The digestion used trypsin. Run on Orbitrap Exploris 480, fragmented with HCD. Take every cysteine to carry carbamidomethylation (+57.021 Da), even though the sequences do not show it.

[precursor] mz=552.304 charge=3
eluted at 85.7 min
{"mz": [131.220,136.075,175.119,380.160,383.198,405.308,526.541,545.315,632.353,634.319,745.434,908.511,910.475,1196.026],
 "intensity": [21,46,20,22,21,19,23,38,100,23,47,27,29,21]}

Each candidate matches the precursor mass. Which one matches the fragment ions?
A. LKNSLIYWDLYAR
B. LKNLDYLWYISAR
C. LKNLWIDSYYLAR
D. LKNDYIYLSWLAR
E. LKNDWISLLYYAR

Pick D, LKNDYIYLSWLAR.

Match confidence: near certain, 99%
Fragment ions: immonium Y 136.075, y1 175.119, y4 545.315, y5 632.353, b5 634.319, y6 745.434, y7 908.511, b7 910.475